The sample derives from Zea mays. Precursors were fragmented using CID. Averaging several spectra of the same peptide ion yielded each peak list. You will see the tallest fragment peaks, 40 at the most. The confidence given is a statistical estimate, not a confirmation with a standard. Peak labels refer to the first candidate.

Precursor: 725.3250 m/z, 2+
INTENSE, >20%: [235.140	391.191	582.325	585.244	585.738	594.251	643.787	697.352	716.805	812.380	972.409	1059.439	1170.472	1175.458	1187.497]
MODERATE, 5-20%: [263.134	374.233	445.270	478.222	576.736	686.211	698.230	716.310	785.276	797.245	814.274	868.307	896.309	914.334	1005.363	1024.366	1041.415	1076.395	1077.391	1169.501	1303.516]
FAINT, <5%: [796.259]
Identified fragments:
mz,ion
374.233,y3 +VQK
445.270,y4 +A
582.325,y5 +H
697.352,y6 +D
812.380,y7 +D
972.409,y8 +C[Carbamidomethyl]
1059.439,y9 +S
1187.497,y10 +Q
594.251,y10++
643.787,y11++ +V
263.134,b2 +YV
391.191,b3 +Q
478.222,b4 +S
868.307,b7 +C[Carbamidomethyl]DD
1005.363,b8 +H
1076.395,b9 +A
1175.458,b10 +V
1303.516,b11 +Q
1041.415,y9-H2O
1170.472,y10-NH3
585.244,y10-H2O++
585.738,y10-NH3++
235.140,a2
716.310,precursor-H2O++
716.805,precursor-NH3++
1077.391,b9 isotope
Candidate peptides:
- YVQSC[Carbamidomethyl]DDHAVQK (prob. 99%)
Modifications: carbamidomethylation on C5
Chemical formula: C60H92N18O22S
Intensity explained: 87%
Cleavages seen: 11 of 11
Residues whose order the peaks leave open: none